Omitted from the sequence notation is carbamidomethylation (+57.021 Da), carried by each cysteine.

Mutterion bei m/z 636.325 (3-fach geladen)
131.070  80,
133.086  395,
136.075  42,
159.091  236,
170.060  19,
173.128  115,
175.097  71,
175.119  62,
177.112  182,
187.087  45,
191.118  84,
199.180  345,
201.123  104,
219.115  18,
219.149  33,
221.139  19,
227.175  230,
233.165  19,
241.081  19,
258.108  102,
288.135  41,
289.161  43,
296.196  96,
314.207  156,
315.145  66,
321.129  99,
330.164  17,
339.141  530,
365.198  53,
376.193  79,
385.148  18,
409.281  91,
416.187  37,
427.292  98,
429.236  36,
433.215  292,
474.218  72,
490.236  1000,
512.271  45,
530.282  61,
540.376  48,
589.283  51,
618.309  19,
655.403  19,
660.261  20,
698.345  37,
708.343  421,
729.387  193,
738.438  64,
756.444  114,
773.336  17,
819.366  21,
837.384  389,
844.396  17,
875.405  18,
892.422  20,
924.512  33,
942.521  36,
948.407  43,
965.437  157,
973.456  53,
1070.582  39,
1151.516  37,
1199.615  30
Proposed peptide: ILSLLDTWQEAFGGSGGR
Assignment confidence: very strong, 99%
Other possibilities: none
Bonds covered: 14 of 17
Neutral mass: 1905.953 Da
Order not shown by the fragments: A11-F12
Interpreted peaks: 175.119 [y1], 289.161 [y3], 376.193 [y4], 433.215 [y5], 490.236 [y6], 708.343 [y8], 837.384 [y9], 965.437 [y10], 1151.516 [y11], 227.175 [b2], 314.207 [b3], 427.292 [b4], 540.376 [b5], 655.403 [b6], 756.444 [b7], 942.521 [b8], 1070.582 [b9], 1199.615 [b10], 416.187 [y5-NH3], 819.366 [y9-H2O], 948.407 [y10-NH3], 474.218 [y10-H2O(2+)], 296.196 [b3-H2O], 409.281 [b4-H2O], 738.438 [b7-H2O], 924.512 [b8-H2O], 199.180 [a2], 173.128 [internal LS-CO], 201.123 [internal LS], 258.108 [internal QE], 288.135 [internal TW], 315.145 [internal WQ], 330.164 [internal LDT], 429.236 [internal SLLD], 159.091 [immonium W]

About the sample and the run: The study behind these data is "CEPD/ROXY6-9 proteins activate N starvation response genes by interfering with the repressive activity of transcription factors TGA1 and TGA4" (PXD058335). Sample species: Arabidopsis thaliana. Experimental condition: strain: Col-0; material: root; treatment: biotin 150 µM, 1 h; extract: streptavidin pull-down of biotinylated proteins. Digestion enzyme: trypsin. Data were collected on Q Exactive HF. Note that fragments of known charge are reported as if singly charged.